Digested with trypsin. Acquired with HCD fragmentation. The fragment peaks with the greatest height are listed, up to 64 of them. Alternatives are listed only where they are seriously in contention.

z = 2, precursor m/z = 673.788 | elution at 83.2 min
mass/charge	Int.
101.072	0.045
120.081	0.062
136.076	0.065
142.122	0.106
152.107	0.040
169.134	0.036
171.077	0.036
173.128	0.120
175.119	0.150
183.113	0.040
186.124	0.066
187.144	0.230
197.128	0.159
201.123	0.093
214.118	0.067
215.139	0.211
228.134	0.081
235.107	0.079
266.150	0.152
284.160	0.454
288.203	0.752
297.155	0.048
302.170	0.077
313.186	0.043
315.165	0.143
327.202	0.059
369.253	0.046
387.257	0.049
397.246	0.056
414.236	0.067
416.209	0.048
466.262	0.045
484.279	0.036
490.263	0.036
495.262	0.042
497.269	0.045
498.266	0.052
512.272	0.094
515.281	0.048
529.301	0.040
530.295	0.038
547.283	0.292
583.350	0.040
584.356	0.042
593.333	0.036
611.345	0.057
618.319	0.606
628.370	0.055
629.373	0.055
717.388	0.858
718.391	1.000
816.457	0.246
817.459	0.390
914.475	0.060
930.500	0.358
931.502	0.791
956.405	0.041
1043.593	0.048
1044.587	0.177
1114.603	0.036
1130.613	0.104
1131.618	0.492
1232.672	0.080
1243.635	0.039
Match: DFQSDMQNFSK
Certainty: 0.60
Precursor neutral mass: 1345.561 Da
Peak labels: 495.262: y4, 956.405: y8, 235.107: a2, 101.072: immonium Q, 120.081: immonium F